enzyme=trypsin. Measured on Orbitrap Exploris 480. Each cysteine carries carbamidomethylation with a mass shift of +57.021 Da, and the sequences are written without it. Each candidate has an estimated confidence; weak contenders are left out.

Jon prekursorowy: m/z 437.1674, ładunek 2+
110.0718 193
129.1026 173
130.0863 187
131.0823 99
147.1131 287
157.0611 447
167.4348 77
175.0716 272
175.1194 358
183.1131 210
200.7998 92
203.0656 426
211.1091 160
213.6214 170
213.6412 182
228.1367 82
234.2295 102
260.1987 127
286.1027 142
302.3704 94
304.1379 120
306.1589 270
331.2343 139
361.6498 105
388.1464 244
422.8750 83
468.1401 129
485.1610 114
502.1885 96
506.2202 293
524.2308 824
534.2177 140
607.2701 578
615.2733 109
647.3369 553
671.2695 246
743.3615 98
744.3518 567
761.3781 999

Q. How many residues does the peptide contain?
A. 7 residues.

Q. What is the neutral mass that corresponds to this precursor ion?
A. Multiplying (m/z − 1.00728) by 2 gives a neutral mass of 872.320 Da.

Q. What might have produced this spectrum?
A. SDM(ox)SMMR
Assignment confidence: very likely

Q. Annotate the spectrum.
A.
a2 175.07
y1 175.12
b2 203.07
b3-CH4SO 286.10
y2 306.16
y4-H2O 506.22
y4 524.23
y5-CH4SO 607.27
y5 671.27
Probably co-isolated: INSNDAIK [z=2] - y1 147.11, y2 260.20, y3 331.23, b6 615.27, y6 647.34, y7 761.38